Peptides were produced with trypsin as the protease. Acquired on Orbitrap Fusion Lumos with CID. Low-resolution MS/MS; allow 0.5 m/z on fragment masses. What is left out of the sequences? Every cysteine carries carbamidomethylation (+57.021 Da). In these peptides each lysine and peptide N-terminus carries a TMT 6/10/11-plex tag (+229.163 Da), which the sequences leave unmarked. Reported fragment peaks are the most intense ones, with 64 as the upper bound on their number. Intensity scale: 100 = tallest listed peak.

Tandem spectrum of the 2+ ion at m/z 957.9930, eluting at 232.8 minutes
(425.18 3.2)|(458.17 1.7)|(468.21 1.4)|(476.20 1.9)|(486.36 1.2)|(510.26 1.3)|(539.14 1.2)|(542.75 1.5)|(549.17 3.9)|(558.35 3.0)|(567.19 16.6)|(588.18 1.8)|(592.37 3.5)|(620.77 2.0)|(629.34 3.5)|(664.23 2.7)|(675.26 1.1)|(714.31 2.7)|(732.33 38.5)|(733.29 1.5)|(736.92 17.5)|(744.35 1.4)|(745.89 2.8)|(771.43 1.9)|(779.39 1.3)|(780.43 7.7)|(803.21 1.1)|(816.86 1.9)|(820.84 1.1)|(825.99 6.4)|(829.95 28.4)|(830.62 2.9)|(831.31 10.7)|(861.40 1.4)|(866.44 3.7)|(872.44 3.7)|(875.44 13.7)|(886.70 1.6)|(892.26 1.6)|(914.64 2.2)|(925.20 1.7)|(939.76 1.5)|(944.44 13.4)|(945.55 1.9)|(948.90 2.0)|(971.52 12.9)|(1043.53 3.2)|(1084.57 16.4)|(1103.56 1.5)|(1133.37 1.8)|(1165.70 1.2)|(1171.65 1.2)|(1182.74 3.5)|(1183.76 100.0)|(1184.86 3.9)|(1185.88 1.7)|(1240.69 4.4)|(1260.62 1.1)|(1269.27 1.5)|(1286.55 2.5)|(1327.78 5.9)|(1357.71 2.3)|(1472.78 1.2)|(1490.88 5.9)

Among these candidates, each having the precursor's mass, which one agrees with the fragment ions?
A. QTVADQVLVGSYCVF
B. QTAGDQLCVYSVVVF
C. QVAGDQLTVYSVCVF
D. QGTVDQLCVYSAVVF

It is A, QTVADQVLVGSYCVF. The b and y ions that match come to 20 for A, 2 for B, 2 for C and 3 for D.

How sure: confident, 99%
Peak annotations: 425.18 y3, 558.35 b3, 629.34 b4, 675.26 y5, 714.31 y6-H2O, 732.33 y6, 733.29 y6 isotope, 831.31 y7, 872.44 b6, 944.44 y8, 945.55 y8 isotope, 948.90 precursor-H2O++, 971.52 b7, 1043.53 y9, 1084.57 b8, 1183.76 b9, 1184.86 b9 isotope, 1240.69 b10, 1286.55 y11, 1327.78 b11, 1357.71 y12, 1490.88 b12